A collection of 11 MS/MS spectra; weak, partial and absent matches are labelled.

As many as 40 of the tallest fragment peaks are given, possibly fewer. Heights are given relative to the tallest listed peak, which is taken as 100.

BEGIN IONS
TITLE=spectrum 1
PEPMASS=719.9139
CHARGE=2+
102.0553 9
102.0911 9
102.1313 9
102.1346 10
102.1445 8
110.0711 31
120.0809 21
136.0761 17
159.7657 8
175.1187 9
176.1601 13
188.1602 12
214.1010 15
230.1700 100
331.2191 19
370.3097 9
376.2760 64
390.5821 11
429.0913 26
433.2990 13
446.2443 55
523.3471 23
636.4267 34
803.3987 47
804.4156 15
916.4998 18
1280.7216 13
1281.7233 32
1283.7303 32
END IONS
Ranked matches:
1. [+229.1629]-TDIEDLFK[+229.1629] (0.99)
Interpreted peaks:
Imm-E	102.0553
Imm-F	120.0809
cleaved tag	230.1700
b1	331.2191
y1	376.2760
b2	446.2443
y2	523.3471
y3	636.4267
b5	803.3987
b6	916.4998

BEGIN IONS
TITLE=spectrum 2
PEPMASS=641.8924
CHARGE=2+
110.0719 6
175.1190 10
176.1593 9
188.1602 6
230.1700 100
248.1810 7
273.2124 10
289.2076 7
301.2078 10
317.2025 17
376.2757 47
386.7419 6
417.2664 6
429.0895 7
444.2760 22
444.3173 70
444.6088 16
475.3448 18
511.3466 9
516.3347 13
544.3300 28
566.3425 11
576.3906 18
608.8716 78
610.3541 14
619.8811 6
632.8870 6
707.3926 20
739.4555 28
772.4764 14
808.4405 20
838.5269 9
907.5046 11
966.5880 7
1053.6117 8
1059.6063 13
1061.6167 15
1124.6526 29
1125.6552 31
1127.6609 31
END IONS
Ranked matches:
1. [+229.1629]-SQVYTVK[+229.1629] (0.99)
Interpreted peaks:
cleaved tag	230.1700
a1	289.2076
b1	317.2025
y1	376.2757
a2	417.2664
y2	475.3448
a3	516.3347
b3	544.3300
y3	576.3906
p-18(2+)	632.8870
b4	707.3926
y4	739.4555
b5	808.4405
y5	838.5269
b6	907.5046
y6	966.5880

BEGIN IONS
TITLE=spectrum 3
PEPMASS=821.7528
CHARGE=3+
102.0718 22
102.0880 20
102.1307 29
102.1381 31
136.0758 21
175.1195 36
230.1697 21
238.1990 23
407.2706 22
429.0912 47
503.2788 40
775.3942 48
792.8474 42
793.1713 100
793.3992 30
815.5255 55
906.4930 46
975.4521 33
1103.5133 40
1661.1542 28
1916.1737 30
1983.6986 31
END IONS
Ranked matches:
1. [+229.1629]-EYSPSLVLELGAYC[+57.0215]GYSAVR (0.90)
Interpreted peaks:
Imm-Y	136.0758
y1	175.1195
b5-18	775.3942
b5	793.3992
b6	906.4930
y8	975.4521
y10	1103.5133

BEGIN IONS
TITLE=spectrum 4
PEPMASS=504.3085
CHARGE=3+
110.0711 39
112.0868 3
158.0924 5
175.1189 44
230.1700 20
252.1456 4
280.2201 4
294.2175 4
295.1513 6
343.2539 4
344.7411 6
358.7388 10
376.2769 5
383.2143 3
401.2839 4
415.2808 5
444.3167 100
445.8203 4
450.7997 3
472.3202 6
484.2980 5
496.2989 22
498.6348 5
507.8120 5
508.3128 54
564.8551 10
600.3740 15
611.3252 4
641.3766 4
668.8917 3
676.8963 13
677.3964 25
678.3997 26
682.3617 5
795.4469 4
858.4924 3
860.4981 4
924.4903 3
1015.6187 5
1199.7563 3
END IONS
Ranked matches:
1. [+229.1629]-K[+229.1629]ELADIAHR (0.99)
Interpreted peaks:
Imm-H	110.0711
Imm-R-17	112.0868
y1-17	158.0924
y1	175.1189
cleaved tag	230.1700
b1(2+)	294.2175
y2-17	295.1513
b2(2+)	358.7388
y3	383.2143
b3(2+)	415.2808
b4(2+)	450.7997
y4	496.2989
p-17(3+)	498.6348
b5(2+)	508.3128
b6(2+)	564.8551
b7(2+)	600.3740
y5	611.3252
y6	682.3617
y7	795.4469
y8	924.4903
b5	1015.6187

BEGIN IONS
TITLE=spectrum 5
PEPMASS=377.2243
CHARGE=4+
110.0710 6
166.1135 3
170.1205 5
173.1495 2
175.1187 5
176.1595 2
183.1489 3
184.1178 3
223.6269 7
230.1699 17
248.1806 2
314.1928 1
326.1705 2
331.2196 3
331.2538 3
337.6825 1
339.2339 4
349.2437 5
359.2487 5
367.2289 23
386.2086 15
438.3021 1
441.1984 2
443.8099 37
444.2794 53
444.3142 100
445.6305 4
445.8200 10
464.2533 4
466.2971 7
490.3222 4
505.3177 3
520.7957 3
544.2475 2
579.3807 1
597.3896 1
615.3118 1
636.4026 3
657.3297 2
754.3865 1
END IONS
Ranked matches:
1. [+229.1629]-HVLGVPLDDRR (0.99)
Interpreted peaks:
Imm-H	110.0710
y2(2+)	166.1135
y1	175.1187
b1(2+)	184.1178
y3(2+)	223.6269
cleaved tag	230.1699
y2-17	314.1928
int. PLD	326.1705
y2	331.2196
y5(2+)	337.6825
a1	339.2339
b1	367.2289
y6(2+)	386.2086
a2	438.3021
int. PLDD	441.1984
y8(2+)	464.2533
b2	466.2971
y9(2+)	520.7957
y4-17	544.2475
b3	579.3807
b4	636.4026
y5-17	657.3297
y6-17	754.3865

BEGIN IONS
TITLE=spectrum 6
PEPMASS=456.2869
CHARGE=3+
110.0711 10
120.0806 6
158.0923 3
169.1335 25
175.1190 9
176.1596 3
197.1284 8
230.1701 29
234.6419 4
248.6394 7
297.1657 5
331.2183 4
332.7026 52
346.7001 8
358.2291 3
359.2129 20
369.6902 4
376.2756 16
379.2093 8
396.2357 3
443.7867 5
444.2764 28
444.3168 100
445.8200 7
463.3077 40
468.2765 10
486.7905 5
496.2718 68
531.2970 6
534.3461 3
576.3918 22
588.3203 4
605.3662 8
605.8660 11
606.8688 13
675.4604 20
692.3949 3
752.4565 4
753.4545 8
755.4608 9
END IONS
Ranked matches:
1. [+229.1629]-EHPVVISK[+229.1629] (0.99)
Interpreted peaks:
Imm-H	110.0711
cleaved tag	230.1701
b2(2+)	248.6394
b3(2+)	297.1657
a1	331.2183
b4(2+)	346.7001
b1	359.2129
y1	376.2756
b5(2+)	396.2357
y2	463.3077
a2	468.2765
b2	496.2718
y3	576.3918
y4	675.4604
b4	692.3949

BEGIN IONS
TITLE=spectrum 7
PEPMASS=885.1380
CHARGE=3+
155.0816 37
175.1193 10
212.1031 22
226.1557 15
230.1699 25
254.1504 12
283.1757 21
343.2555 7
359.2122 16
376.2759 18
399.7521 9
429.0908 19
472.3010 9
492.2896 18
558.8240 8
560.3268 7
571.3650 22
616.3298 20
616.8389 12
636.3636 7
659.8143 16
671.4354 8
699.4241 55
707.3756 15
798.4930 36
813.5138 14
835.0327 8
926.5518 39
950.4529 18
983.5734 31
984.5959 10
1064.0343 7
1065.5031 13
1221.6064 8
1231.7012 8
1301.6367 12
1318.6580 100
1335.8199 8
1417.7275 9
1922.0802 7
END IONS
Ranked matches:
1. [+229.1629]-ELVQVQGPGVVPGVDNESASSSIR (0.90)
Interpreted peaks:
y1	175.1193
int. GPG	212.1031
cleaved tag	230.1699
int. PGV	254.1504
b1	359.2122
b2	472.3010
b3	571.3650
y13(2+)	659.8143
b4	699.4241
y7	707.3756
b5	798.4930
b6	926.5518
y9	950.4529
b7	983.5734

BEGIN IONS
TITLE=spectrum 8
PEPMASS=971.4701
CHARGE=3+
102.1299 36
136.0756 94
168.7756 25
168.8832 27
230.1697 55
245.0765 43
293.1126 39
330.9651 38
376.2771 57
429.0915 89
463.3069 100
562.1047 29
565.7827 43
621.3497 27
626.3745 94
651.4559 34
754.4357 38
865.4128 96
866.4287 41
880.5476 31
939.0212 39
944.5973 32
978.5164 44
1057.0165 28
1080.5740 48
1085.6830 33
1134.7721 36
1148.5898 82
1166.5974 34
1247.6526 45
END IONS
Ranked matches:
1. [+229.1629]-YEVEDLTSVYEEVDEEQYSK[+229.1629] (0.90)
Interpreted peaks:
Imm-Y	136.0756
cleaved tag	230.1697
int. ED	245.0765
int. YE	293.1126
y1	376.2771
y2	463.3069
b3	621.3497
y3	626.3745
y4	754.4357
b5	865.4128
y5-17	866.4287
b6	978.5164
b8-18	1148.5898
b8	1166.5974
b9-18	1247.6526

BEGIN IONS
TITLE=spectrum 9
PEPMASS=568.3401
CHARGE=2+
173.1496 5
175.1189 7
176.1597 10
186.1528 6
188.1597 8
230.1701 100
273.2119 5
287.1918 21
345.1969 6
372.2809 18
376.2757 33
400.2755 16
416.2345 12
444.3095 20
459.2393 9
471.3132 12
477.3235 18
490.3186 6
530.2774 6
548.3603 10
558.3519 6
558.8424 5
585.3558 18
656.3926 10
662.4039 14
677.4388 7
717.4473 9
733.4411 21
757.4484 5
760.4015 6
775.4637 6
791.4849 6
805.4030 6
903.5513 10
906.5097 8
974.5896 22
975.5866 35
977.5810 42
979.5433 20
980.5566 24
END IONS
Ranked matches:
1. [+229.1629]-DGSGITK[+229.1629] (0.70)
2. [+229.1629]-DASVGTK[+229.1629] (0.15)
Different peptides fit this precursor.
Interpreted peaks for the first candidate:
cleaved tag	230.1701
b1	345.1969
y1	376.2757
y2	477.3235
b6	760.4015
y6	791.4849

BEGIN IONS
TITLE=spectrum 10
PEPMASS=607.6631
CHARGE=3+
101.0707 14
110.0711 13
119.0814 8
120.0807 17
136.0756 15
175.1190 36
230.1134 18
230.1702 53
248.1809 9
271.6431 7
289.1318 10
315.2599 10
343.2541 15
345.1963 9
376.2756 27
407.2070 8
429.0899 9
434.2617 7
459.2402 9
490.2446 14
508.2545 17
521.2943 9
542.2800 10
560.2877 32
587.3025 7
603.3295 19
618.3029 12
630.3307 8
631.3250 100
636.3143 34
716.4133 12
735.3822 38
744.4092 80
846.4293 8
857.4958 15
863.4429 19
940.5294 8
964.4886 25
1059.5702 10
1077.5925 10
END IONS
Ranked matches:
1. [+229.1629]-DNTALLTQVQTTMR (0.99)
Interpreted peaks:
Imm-Q	101.0707
y1	175.1190
int. TQ	230.1134
cleaved tag	230.1702
y2-17	289.1318
b1	345.1963
y3	407.2070
b2	459.2402
y4-18	490.2446
y4	508.2545
b3-18	542.2800
b3	560.2877
a4	603.3295
y5-18	618.3029
b4	631.3250
y5	636.3143
a5	716.4133
y6	735.3822
b5	744.4092
b6	857.4958
y7	863.4429
b7-18	940.5294
y8	964.4886
y9-18	1059.5702

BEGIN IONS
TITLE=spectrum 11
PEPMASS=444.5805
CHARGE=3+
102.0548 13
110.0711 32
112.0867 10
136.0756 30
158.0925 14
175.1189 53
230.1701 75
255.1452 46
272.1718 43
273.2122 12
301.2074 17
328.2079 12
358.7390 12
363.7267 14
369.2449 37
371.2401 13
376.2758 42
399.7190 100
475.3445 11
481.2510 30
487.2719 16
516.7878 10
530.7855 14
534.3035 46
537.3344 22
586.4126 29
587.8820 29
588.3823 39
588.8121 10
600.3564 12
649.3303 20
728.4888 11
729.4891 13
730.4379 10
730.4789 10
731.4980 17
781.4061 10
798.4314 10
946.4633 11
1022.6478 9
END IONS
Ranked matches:
1. [+229.1629]-RPAEDYVPR (0.99)
Interpreted peaks:
Imm-E	102.0548
Imm-R-17	112.0867
Imm-Y	136.0756
y1-17	158.0925
y1	175.1189
cleaved tag	230.1701
y2-17	255.1452
y2	272.1718
y3	371.2401
b5(2+)	399.7190
b6(2+)	481.2510
b7(2+)	530.7855
y4	534.3035
b3-17	537.3344
y5	649.3303
b5-17	781.4061
b5	798.4314
y8	946.4633

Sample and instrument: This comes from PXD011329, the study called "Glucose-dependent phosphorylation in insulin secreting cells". Origin (species): Rattus norvegicus. The study asks how glucose stimulation changes protein phosphorylation and kinase activity over time in insulin-secreting rat beta-cells. INS-1E cells were exposed to high glucose (16.7 mM) or kept at low glucose (2.5 mM) for 5, 30 and 60 min. Samples were TMT10plex-multiplexed, so each run holds several conditions, and both phospho-enriched and non-enriched fractions were analysed. Digestion was done with trypsin. Instrument used: LTQ Orbitrap Elite.